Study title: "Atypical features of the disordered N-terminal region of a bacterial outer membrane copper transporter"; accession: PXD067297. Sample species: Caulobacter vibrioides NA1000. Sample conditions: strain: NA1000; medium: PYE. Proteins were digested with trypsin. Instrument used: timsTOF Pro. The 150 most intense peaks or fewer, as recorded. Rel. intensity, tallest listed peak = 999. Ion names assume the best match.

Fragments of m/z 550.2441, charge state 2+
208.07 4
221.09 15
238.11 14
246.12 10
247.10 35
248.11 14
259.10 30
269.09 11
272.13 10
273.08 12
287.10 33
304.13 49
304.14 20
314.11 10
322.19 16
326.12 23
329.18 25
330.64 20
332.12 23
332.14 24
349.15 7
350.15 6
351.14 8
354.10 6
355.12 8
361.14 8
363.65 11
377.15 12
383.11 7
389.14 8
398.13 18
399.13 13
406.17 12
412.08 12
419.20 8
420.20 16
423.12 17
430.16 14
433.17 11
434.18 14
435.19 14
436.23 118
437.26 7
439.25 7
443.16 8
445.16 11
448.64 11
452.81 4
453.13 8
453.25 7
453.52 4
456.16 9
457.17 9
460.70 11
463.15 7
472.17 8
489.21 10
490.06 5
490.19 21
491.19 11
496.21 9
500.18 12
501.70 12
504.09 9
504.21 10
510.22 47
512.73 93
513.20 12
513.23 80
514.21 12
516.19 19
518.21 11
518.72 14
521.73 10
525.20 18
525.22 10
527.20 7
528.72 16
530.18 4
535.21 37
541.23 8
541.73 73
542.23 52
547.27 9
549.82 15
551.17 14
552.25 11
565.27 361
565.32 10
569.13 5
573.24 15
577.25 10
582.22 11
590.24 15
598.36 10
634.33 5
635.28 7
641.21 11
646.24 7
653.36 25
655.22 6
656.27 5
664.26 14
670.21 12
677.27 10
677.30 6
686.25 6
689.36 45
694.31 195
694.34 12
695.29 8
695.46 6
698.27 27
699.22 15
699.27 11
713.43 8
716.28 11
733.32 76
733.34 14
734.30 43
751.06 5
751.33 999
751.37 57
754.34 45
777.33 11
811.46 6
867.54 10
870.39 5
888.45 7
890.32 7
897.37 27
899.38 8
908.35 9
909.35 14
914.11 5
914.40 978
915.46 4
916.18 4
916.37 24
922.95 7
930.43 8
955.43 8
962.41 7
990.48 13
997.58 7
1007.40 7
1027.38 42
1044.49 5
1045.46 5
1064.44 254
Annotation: 322.19 (y2) | 436.23 (y3) | 565.27 (y4) | 694.31 (y5) | 751.33 (y6) | 914.40 (y7) | 521.73 (y8++) | 349.15 (b3) | 406.17 (b4) | 535.21 (b5) | 664.26 (b6) | 419.20 (y3-NH3) | 733.32 (y6-H2O) | 734.30 (y6-NH3) | 897.37 (y7-NH3) | 512.73 (y8-H2O++) | 332.12 (b3-NH3) | 389.14 (b4-NH3) | 646.24 (b6-H2O) | 541.73 (p-NH3++) | 221.09 (internal YG) | 430.16 (internal GEEN) | 513.23 (y8-H2O++ M+1) | 542.23 (p-NH3++ M+1)
Candidate: GQYGEENFR
Reliability: 99%
Molecular formula: C47H66N14O17
Calculated mass: 1098.4730 Da
Precursor mass error: +0.6 ppm
Intensity explained: 64%
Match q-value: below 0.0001
From protein: TonB-dependent receptor (CCNA_00210, A0A0H3C4Q2)
Organism: Caulobacter vibrioides
Neutral mass: 1098.474 Da
Stretches of unproven order: F8-R9